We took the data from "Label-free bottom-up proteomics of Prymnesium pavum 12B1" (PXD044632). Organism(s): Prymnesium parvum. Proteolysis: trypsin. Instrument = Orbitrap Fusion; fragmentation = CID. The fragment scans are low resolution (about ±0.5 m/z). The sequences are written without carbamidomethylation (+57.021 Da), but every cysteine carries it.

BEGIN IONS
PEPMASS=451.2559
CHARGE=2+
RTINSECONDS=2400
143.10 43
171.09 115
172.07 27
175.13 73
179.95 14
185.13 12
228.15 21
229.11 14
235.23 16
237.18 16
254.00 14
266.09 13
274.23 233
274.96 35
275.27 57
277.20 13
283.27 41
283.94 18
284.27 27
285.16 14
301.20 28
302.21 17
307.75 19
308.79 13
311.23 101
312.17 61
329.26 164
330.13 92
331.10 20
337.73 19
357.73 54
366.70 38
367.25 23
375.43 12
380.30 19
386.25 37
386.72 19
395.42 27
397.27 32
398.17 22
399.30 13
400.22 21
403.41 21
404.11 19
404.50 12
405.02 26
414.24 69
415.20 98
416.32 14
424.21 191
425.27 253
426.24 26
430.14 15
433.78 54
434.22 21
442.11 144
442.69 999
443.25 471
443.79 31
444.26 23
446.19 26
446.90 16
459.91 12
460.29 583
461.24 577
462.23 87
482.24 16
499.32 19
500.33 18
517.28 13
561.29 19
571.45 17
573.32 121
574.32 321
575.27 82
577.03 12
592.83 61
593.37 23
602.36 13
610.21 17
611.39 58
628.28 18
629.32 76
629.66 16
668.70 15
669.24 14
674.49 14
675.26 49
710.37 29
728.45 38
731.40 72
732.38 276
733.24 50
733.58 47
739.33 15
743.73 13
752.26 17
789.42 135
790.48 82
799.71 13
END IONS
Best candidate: LGGTIGEVR
Certainty: very strong
Modifications: none
Chemical formula: C38H68N12O13
Precursor error: -6.2 ppm
Backbone bonds with an ion: 6 of 8
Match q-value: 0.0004
Source protein: Uncharacterized protein (AB1Y20_012483, A0AB34ILI4)
Location: 345-353
Measured neutral mass: 900.497 Da
Order taken from the database: L1-G2, G6-E7
Fragment ions:
- 175.13: y1
- 274.23: y2
- 460.29: y4
- 573.32: y5
- 731.40: y7
- 171.09: b2
- 228.15: b3
- 329.26: b4
- 311.23: b4-18
- 424.21: b5-18
- 143.10: a2
- 301.20: a4
- 414.24: a5
- 442.69: precursor-18^2